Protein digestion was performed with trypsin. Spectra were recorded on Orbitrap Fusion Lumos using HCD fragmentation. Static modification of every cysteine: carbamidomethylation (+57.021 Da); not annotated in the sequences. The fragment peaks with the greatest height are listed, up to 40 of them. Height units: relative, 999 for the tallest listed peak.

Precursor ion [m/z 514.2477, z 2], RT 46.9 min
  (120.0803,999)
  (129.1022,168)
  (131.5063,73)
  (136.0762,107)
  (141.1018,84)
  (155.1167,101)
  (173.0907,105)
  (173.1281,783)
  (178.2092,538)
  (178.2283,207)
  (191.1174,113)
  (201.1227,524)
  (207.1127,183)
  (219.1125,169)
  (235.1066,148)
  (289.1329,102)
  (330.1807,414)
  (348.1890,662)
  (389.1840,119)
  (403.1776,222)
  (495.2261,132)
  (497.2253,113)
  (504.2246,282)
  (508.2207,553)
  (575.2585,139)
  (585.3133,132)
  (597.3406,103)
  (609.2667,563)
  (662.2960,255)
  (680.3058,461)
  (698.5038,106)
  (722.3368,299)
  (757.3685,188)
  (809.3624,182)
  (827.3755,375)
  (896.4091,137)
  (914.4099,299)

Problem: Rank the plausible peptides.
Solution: LSFATCK(+114.04)S (0.99)

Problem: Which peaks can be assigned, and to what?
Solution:
ion	m/z
y3 +CK(+114.04)S	508.2207
y4 +T	609.2667
y6 +FA	827.3755
y7 +S	914.4099
b2 +LS	201.1227
b3 +F	348.1890
b6 +ATC	680.3058
y6-H2O	809.3624
y7-H2O	896.4091
b3-H2O	330.1807
b6-H2O	662.2960
a2	173.1281
int. AT	173.0907
int. FA-CO	191.1174
int. SF-CO	207.1127
int. FA	219.1125
int. SF	235.1066
int. CK(+114.04)	403.1776
int. TCK(+114.04)	504.2246
int. ATCK(+114.04)	575.2585
imm F	120.0803

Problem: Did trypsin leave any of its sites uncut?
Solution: None present.

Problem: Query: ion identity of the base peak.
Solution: The m/z 120.0803 peak is imm F, meaning the immonium ion of phenylalanine.